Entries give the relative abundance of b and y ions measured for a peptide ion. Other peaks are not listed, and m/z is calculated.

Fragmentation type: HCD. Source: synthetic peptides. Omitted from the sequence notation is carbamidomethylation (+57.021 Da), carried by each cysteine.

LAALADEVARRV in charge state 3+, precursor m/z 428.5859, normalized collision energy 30
185.128 = 22 (b2)
256.166 = 7 (b3)
300.701 = 2 (y5^2)
365.222 = 17 (y6^2)
422.735 = 3 (y7^2)
458.254 = 18 (y8^2)
514.796 = 21 (y9^2)
550.315 = 100 (y10^2)
585.833 = 73 (y11^2)

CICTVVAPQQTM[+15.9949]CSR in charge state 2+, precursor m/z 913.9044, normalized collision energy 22
274.122 = 4 (b2)
422.182 = 1 (y3)
434.153 = 9 (b3)
535.200 = 6 (b4)
569.217 = 2 (y4)
634.269 = 27 (b5)
670.265 = 4 (y5)
733.337 = 29 (b6)
777.347 = 10 (y13^2)
804.374 = 36 (b7)
1023.435 = 100 (y8)
1094.472 = 76 (y9)
1193.540 = 67 (y10)
1292.609 = 9 (y11)
1393.656 = 6 (y12)
1553.687 = 5 (y13)

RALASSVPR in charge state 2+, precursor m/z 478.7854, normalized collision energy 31
175.119 = 41 (y1)
228.146 = 5 (b2)
272.172 = 27 (y2)
371.240 = 5 (y3)
412.267 = 4 (b4)
458.272 = 11 (y4)
499.299 = 5 (b5)
545.304 = 17 (y5)
586.331 = 38 (b6)
616.341 = 26 (y6)
685.399 = 100 (b7)
729.425 = 36 (y7)
782.452 = 16 (b8)
800.462 = 75 (y8)

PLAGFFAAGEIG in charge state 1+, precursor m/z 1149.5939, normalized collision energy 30
211.144 = 48 (b2)
282.181 = 71 (b3)
339.203 = 55 (b4)
486.271 = 89 (b5)
633.340 = 100 (b6)
704.377 = 83 (b7)
775.414 = 66 (b8)
832.435 = 29 (b9)
961.478 = 76 (b10)
1074.562 = 26 (b11)

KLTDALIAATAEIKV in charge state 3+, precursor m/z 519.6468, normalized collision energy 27
118.086 = 5 (y1)
242.186 = 6 (b2)
246.181 = 16 (y2)
321.695 = 5 (b6^2)
330.700 = 8 (y6^2)
359.265 = 9 (y3)
366.219 = 3 (y7^2)
378.237 = 11 (b7^2)
401.737 = 1 (y8^2)
413.755 = 14 (b8^2)
449.274 = 7 (b9^2)
458.261 = 6 (b4)
488.308 = 12 (y4)
499.798 = 5 (b10^2)
529.298 = 18 (b5)
535.316 = 2 (b11^2)
559.345 = 21 (y5)
599.838 = 1 (b12^2)
642.382 = 100 (b6)
660.393 = 32 (y6)
731.430 = 32 (y7)
755.466 = 48 (b7)
802.467 = 39 (y8)
826.503 = 20 (b8)
897.540 = 11 (b9)
915.551 = 4 (y9)
1198.668 = 3 (b12)
1311.752 = 2 (b13)

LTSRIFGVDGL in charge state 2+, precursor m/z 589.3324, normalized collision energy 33
132.102 = 59 (y1)
189.123 = 90 (y2)
215.139 = 21 (b2)
304.150 = 37 (y3)
388.227 = 3 (b7^2)
458.272 = 29 (b4)
460.240 = 5 (y5)
495.274 = 5 (b9^2)
523.785 = 2 (b10^2)
571.356 = 22 (b5)
607.309 = 5 (y6)
718.425 = 44 (b6)
775.446 = 79 (b7)
874.515 = 98 (b8)
963.526 = 44 (y9)
989.541 = 100 (b9)
1046.563 = 61 (b10)
1064.573 = 30 (y10)

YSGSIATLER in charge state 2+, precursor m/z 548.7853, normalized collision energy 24
175.119 = 5 (y1)
251.103 = 59 (b2)
304.162 = 7 (y2)
308.124 = 5 (b3)
351.711 = 1 (y6^2)
395.156 = 17 (b4)
417.246 = 10 (y3)
423.738 = 2 (y8^2)
467.254 = 3 (y9^2)
508.240 = 9 (b5)
518.293 = 36 (y4)
579.277 = 4 (b6)
589.330 = 99 (y5)
702.414 = 35 (y6)
789.446 = 17 (y7)
846.468 = 100 (y8)
933.500 = 47 (y9)

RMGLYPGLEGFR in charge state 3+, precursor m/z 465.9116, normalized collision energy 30
175.119 = 9 (y1)
311.171 = 1 (y5^2)
322.187 = 2 (y2)
345.170 = 7 (b3)
379.209 = 35 (y3)
388.208 = 58 (y7^2)
458.254 = 68 (b4)
469.740 = 1 (y8^2)
508.251 = 44 (y4)
509.263 = 9 (b9^2)
621.318 = 100 (b5)
678.357 = 66 (y6)
775.410 = 77 (y7)
888.476 = 4 (b8)

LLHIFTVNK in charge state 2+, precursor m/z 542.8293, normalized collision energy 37
147.113 = 33 (y1)
227.175 = 5 (b2)
261.156 = 60 (y2)
360.224 = 15 (y3)
363.221 = 2 (b6^2)
364.234 = 100 (b3)
429.745 = 56 (y7^2)
461.272 = 20 (y4)
477.318 = 16 (b4)
486.287 = 6 (y8^2)
608.340 = 47 (y5)
624.387 = 8 (b5)
721.424 = 34 (y6)
725.434 = 6 (b6)
858.483 = 18 (y7)

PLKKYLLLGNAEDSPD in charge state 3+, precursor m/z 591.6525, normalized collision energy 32
134.045 = 4 (y1)
211.144 = 2 (b2)
231.098 = 100 (y2)
318.130 = 6 (y3)
339.239 = 3 (b3)
428.786 = 1 (b7^2)
467.334 = 2 (b4)
485.328 = 1 (b8^2)
570.861 = 3 (b10^2)
606.379 = 6 (b11^2)
630.397 = 2 (b5)
670.900 = 6 (b12^2)
728.414 = 10 (b13^2)
743.481 = 5 (b6)
771.930 = 8 (b14^2)
856.565 = 5 (b7)
969.650 = 4 (b8)
1026.671 = 1 (b9)
1140.714 = 2 (b10)
1211.751 = 2 (b11)

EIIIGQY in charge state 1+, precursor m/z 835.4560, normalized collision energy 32
182.081 = 2 (y1)
243.134 = 100 (b2)
310.140 = 8 (y2)
356.218 = 61 (b3)
367.161 = 7 (y3)
469.302 = 5 (b4)
480.245 = 5 (y4)
526.324 = 2 (b5)
593.329 = 2 (y5)
654.382 = 6 (b6)

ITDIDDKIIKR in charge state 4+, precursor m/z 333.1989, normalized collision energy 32
152.111 = 2 (y2^2)
175.119 = 79 (y1)
215.139 = 6 (b2)
303.214 = 41 (y2)
329.242 = 17 (y5^2)
330.166 = 6 (b3)
386.756 = 34 (y6^2)
416.298 = 99 (y3)
444.269 = 41 (y7^2)
500.811 = 10 (y8^2)
529.382 = 100 (y4)
558.325 = 10 (y9^2)
657.477 = 36 (y5)
772.504 = 26 (y6)
887.531 = 47 (y7)

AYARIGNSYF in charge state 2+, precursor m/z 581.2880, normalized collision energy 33
166.086 = 63 (y1)
235.108 = 14 (b2)
306.145 = 2 (b3)
329.150 = 18 (y2)
373.701 = 2 (b7^2)
417.217 = 6 (b8^2)
462.246 = 18 (b4)
575.330 = 6 (b5)
632.352 = 8 (b6)
746.394 = 32 (b7)
833.426 = 100 (b8)
856.431 = 8 (y7)
927.468 = 35 (y8)
996.490 = 34 (b9)
1090.532 = 3 (y9)

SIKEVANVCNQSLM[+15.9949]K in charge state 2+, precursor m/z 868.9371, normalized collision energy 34
147.113 = 12 (y1)
201.123 = 11 (b2)
294.148 = 47 (y2)
329.218 = 21 (b3)
407.232 = 11 (y3)
458.261 = 100 (b4)
494.264 = 16 (y4)
557.329 = 26 (b5)
628.366 = 9 (b6)
736.366 = 9 (y6)
768.879 = 22 (y13^2)
896.396 = 33 (y7)
995.465 = 22 (y8)
1109.508 = 11 (y9)
1180.545 = 40 (y10)
1279.613 = 23 (y11)